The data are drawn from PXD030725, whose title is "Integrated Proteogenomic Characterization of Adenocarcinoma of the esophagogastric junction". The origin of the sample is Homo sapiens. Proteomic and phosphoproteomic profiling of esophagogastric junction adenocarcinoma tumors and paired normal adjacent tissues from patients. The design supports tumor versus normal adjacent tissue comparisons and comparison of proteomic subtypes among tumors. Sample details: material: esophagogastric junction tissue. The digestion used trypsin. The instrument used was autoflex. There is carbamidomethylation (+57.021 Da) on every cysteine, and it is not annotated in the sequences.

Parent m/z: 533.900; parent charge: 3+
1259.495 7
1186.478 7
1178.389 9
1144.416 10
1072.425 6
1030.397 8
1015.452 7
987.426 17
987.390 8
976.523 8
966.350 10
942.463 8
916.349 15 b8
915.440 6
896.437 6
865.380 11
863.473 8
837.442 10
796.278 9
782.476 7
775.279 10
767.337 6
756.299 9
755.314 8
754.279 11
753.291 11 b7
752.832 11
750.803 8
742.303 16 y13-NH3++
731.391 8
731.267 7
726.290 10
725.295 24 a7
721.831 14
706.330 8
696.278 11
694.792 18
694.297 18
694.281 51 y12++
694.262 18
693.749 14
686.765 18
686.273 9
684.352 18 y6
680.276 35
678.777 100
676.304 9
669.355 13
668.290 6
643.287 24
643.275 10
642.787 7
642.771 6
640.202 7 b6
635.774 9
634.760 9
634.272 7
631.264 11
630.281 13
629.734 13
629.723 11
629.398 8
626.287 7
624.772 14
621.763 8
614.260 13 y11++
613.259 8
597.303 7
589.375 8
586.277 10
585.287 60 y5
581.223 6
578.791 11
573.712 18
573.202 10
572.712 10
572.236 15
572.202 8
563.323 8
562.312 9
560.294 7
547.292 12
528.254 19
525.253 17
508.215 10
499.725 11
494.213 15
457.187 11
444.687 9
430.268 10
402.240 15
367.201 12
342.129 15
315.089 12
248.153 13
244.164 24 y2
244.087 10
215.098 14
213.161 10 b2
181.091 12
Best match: VLCGGDIYVPEDPK and a calcium ion in place of two protons (+37.947 Da), position not fixed by the fragments
Confidence in the match: highly likely, 90%
Protein: 4-trimethylaminobutyraldehyde dehydrogenase (ALDH9A1, P49189)
Organism: Homo sapiens